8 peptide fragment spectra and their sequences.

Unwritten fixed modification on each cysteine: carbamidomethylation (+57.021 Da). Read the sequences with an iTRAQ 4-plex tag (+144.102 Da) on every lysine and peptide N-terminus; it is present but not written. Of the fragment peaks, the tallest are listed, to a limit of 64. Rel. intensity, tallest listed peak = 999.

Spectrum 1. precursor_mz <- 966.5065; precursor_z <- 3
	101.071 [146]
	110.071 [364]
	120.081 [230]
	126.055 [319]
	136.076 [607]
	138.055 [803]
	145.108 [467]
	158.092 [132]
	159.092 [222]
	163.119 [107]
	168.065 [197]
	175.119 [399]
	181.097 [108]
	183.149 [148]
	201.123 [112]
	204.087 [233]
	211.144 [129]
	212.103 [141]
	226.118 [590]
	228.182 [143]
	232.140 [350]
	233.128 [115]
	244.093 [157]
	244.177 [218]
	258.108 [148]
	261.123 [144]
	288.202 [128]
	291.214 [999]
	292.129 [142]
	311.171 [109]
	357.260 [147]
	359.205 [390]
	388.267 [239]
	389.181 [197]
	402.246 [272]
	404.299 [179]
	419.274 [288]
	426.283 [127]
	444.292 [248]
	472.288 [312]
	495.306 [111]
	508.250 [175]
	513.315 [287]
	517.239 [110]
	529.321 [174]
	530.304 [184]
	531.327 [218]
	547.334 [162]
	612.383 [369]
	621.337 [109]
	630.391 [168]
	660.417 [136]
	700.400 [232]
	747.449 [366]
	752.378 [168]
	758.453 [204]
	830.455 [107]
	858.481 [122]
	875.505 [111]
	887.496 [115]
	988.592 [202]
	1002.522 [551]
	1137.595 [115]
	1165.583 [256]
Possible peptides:
* VLSSVQEDYPQYQEVLQSIQQK	99%
Peaks accounted for: 291.214 -> y1 | 136.076 -> imm. Y | 226.118 -> int(PQ) | 1002.522 -> b8 | 145.108 -> cleaved tag | 612.383 -> b5-H2O | 747.449 -> y5 | 419.274 -> y2 | 513.315 -> b4-H2O | 402.246 -> y2-NH3 | 1165.583 -> b9 | 444.292 -> b3 | 531.327 -> b4 | 244.177 -> b1 | 758.453 -> b6 | 988.592 -> y7 | 389.181 -> int(YPQ) | 530.304 -> y3-NH3 | 529.321 -> y3-H2O | 630.391 -> b5 | 547.334 -> y3 | 258.108 -> int(QE) | 357.260 -> b2 | 101.071 -> imm. Q | 261.123 -> int(YP) | 292.129 -> int(QY) | 660.417 -> y4 | 426.283 -> b3-H2O | 858.481 -> y6-NH3 | 233.128 -> int(YP-CO) | 887.496 -> b7 | 1137.595 -> a9 | 201.123 -> int(LS) | 875.505 -> y6 | 517.239 -> int(PQYQ)

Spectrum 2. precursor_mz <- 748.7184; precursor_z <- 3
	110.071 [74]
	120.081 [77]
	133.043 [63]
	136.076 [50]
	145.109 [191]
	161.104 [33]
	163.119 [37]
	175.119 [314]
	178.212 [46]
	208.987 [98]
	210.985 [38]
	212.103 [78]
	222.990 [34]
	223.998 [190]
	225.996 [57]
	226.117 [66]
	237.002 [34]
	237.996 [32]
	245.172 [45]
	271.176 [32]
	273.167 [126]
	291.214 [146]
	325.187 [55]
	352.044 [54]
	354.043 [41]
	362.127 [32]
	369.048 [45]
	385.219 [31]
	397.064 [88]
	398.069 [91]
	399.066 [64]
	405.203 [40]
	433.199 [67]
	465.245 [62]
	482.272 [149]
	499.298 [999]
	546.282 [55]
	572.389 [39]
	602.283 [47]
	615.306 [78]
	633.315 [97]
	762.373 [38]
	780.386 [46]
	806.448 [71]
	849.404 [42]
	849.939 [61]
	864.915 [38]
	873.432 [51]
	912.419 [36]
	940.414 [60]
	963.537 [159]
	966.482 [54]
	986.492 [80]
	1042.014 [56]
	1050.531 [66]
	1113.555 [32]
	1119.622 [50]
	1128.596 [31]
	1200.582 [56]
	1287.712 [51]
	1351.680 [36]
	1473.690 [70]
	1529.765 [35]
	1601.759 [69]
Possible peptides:
* QCLSFCPAGVPIRDPNIR	90%
Peaks accounted for: 499.298 -> y4 | 175.119 -> y1 | 145.109 -> cleaved tag | 963.537 -> y8-NH3 | 482.272 -> y4-NH3 | 273.167 -> b1 | 633.315 -> b4 | 986.492 -> y17++ | 212.103 -> int(PN) | 615.306 -> b4-H2O | 120.081 -> imm. F | 433.199 -> b2 | 226.117 -> int(PAG) | 133.043 -> imm. C(cam) | 849.939 -> y15++ | 940.414 -> b6 | 546.282 -> b3 | 325.187 -> int(PNI) | 1287.712 -> y12-NH3 | 873.432 -> b14++ | 1119.622 -> y10-NH3 | 780.386 -> b5 | 245.172 -> a1 | 405.203 -> a2 | 864.915 -> b14-NH3++ | 762.373 -> b5-H2O | 912.419 -> a6 | 271.176 -> y2-NH3 | 385.219 -> y3-NH3

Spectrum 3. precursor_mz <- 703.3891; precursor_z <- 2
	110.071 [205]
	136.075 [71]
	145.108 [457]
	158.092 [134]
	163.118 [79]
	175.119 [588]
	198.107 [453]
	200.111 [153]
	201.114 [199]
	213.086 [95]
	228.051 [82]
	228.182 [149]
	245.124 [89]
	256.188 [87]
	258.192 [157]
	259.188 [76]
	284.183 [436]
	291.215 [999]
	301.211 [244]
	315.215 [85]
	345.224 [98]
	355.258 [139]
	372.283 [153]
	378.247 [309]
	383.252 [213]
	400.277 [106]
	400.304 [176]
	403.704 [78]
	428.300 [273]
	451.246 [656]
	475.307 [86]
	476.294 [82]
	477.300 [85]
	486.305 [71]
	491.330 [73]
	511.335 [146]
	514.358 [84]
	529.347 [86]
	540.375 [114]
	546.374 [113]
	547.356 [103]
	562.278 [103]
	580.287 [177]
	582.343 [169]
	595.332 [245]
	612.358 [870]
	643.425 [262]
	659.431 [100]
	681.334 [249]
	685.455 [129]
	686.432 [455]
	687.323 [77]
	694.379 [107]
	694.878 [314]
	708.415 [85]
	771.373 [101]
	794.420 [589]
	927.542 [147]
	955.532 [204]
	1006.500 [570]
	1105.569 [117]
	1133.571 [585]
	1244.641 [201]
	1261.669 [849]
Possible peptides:
* RVPDITECK	99%
Peaks accounted for: 291.215 -> y1 | 612.358 -> b4 | 451.246 -> y2 | 794.420 -> y5 | 1006.500 -> y7 | 145.108 -> cleaved tag | 694.878 -> p-NH3++ | 681.334 -> y4 | 595.332 -> b4-NH3 | 301.211 -> b1 | 383.252 -> b2-NH3 | 955.532 -> b7 | 580.287 -> y3 | 372.283 -> a2 | 927.542 -> a7 | 1105.569 -> y8 | 694.379 -> p-H2O++ | 400.277 -> b2 | 562.278 -> y3-H2O | 213.086 -> int(PD) | 708.415 -> b5-NH3

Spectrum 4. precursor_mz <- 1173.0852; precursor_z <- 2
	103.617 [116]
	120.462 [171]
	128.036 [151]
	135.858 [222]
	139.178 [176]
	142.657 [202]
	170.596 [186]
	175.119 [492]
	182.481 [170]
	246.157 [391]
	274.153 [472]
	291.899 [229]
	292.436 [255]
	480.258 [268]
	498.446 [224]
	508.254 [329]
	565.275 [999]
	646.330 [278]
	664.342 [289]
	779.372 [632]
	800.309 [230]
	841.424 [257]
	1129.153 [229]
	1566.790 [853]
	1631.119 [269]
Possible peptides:
* ESFGVDPVTSQNVQYFLDR	90%
Peaks accounted for: 565.275 -> b4 | 1566.790 -> y13 | 779.372 -> b6 | 175.119 -> y1 | 274.153 -> b1 | 246.157 -> a1 | 508.254 -> b3 | 664.342 -> b5 | 646.330 -> b5-H2O | 480.258 -> a3 | 841.424 -> y6

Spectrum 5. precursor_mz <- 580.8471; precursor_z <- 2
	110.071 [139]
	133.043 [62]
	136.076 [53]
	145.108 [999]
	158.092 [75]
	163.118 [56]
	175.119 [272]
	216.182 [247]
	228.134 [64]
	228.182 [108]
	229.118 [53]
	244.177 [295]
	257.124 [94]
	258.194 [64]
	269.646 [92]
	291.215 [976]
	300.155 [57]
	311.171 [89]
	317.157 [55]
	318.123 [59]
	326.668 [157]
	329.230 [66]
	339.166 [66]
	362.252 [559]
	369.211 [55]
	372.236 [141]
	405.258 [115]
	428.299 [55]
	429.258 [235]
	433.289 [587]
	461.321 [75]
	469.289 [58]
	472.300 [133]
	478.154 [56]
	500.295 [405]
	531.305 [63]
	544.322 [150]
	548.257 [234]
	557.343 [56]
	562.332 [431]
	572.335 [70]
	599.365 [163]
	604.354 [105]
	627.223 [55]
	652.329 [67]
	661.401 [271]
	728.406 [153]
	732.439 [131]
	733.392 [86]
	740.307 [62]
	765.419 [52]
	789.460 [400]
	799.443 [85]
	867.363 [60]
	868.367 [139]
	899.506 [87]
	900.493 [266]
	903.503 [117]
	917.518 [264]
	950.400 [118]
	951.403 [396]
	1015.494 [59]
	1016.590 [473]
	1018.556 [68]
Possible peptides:
* VQGAVEAAK	99%
Peaks accounted for: 145.108 -> cleaved tag | 291.215 -> y1 | 433.289 -> y3 | 362.252 -> y2 | 562.332 -> y4 | 500.295 -> b4 | 789.460 -> y7 | 244.177 -> b1 | 661.401 -> y5 | 900.493 -> y8-NH3 | 917.518 -> y8 | 216.182 -> a1 | 429.258 -> b3 | 599.365 -> b5 | 728.406 -> b6 | 544.322 -> y4-H2O | 372.236 -> b2 | 472.300 -> a4 | 732.439 -> y6 | 257.124 -> int(QGA) | 899.506 -> y8-H2O | 799.443 -> b7 | 572.335 -> p-NH3++ | 228.134 -> int(GAV) | 300.155 -> int(AVE) | 229.118 -> int(VE)

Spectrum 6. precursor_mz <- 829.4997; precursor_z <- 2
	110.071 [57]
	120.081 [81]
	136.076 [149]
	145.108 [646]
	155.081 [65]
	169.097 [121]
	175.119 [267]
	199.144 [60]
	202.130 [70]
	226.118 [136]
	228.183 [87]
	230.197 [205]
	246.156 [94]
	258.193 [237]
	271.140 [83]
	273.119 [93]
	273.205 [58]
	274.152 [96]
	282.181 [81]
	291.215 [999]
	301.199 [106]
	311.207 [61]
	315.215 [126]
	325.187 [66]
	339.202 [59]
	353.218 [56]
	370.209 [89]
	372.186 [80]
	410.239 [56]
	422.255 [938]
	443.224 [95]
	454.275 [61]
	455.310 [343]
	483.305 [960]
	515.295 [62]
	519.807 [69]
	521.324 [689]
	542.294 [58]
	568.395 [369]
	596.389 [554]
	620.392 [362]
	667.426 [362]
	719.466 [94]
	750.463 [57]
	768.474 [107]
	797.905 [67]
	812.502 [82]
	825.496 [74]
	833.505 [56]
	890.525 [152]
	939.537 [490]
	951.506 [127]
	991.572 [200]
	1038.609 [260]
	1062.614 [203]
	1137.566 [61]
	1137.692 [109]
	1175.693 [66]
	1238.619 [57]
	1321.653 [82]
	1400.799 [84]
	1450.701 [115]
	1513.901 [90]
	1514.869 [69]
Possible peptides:
* LGPALATGNVVVMK	99%
Peaks accounted for: 291.215 -> y1 | 483.305 -> b4 | 422.255 -> y2 | 521.324 -> y3 | 145.108 -> cleaved tag | 596.389 -> b5 | 939.537 -> b9 | 568.395 -> a5 | 620.392 -> y4 | 667.426 -> b6 | 455.310 -> a4 | 1038.609 -> b10 | 258.193 -> b1 | 230.197 -> a1 | 1062.614 -> y9 | 991.572 -> y8 | 890.525 -> y7 | 226.118 -> int(GPA) | 315.215 -> b2 | 169.097 -> int(PA) | 768.474 -> b7 | 719.466 -> y5 | 273.119 -> int(TGN) | 370.209 -> int(GNVV) | 1400.799 -> y13 | 271.140 -> int(GNV) | 282.181 -> int(PAL) | 372.186 -> int(TGNV) | 825.496 -> b8 | 1175.693 -> y10 | 155.081 -> int(GP) | 199.144 -> int(VV) | 339.202 -> int(GPAL) | 273.205 -> y1-H2O | 750.463 -> b7-H2O | 833.505 -> y6 | 353.218 -> int(PALA)

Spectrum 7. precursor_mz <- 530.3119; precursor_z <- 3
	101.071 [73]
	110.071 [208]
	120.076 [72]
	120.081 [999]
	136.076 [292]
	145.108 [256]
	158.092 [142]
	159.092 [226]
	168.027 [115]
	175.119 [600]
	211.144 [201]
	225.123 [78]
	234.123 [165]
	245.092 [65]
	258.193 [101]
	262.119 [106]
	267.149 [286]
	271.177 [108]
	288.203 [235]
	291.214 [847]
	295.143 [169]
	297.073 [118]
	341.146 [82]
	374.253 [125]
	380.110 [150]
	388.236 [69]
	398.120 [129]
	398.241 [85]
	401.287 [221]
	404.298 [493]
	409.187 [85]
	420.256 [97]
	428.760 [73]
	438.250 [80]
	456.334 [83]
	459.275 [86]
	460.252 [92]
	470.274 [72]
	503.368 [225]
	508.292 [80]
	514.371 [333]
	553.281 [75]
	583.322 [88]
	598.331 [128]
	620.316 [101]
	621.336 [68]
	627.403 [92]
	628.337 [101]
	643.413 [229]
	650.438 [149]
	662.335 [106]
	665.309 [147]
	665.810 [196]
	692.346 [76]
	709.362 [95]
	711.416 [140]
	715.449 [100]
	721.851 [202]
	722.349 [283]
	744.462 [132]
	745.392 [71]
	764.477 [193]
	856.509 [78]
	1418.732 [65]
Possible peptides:
* IPDQLVILDM(+15.99)K	90%
Peaks accounted for: 291.214 -> y1 | 145.108 -> cleaved tag | 711.416 -> b5 | 598.331 -> b4 | 374.253 -> y2-CH4SO | 258.193 -> b1 | 715.449 -> y5-CH4SO | 438.250 -> y2 | 553.281 -> y3 | 101.071 -> imm. Q | 470.274 -> b3

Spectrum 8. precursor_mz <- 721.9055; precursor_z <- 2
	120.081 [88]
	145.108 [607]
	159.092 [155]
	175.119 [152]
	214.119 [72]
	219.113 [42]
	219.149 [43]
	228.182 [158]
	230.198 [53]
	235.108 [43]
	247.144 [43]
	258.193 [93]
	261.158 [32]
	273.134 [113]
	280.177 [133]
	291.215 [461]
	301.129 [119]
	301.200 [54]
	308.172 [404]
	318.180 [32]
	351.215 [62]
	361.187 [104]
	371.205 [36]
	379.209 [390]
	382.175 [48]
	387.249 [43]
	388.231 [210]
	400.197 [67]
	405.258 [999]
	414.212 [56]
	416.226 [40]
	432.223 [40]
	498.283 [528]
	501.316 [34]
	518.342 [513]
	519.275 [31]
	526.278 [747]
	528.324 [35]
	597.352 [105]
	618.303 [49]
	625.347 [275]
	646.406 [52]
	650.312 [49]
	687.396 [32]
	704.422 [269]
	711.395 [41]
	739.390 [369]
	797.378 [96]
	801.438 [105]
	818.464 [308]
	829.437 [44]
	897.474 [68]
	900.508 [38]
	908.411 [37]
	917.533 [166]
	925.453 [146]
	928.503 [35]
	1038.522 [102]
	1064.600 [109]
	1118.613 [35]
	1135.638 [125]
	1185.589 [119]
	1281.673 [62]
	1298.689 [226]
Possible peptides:
* YAFVNWINK	99%
Peaks accounted for: 405.258 -> y2 | 526.278 -> b3 | 145.108 -> cleaved tag | 498.283 -> a3 | 518.342 -> y3 | 291.215 -> y1 | 308.172 -> b1 | 379.209 -> b2 | 739.390 -> b5 | 818.464 -> y5 | 625.347 -> b4 | 704.422 -> y4 | 388.231 -> y2-NH3 | 917.533 -> y6 | 159.092 -> imm. W | 280.177 -> a1 | 1135.638 -> y8 | 301.129 -> int(NW) | 273.134 -> int(NW-CO) | 1064.600 -> y7 | 597.352 -> a4 | 801.438 -> y5-NH3 | 361.187 -> int(FVN) | 120.081 -> imm. F | 214.119 -> int(VN) | 400.197 -> int(VNW) | 351.215 -> a2 | 414.212 -> int(NWI) | 219.149 -> int(FV-CO) | 247.144 -> int(FV) | 387.249 -> y2-H2O | 219.113 -> int(AF) | 711.395 -> a5 | 432.223 -> int(AFVN) | 900.508 -> y6-NH3 | 1118.613 -> y8-NH3 | 501.316 -> y3-NH3 | 318.180 -> int(AFV) | 687.396 -> y4-NH3

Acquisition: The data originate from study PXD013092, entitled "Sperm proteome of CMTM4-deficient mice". Species sampled: Mus musculus. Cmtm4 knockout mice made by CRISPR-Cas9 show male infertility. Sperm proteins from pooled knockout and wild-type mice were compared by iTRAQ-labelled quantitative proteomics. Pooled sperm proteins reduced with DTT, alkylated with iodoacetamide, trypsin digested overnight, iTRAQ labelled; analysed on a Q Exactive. Enzymatic digestion was performed using trypsin. The measurements were made on Q Exactive.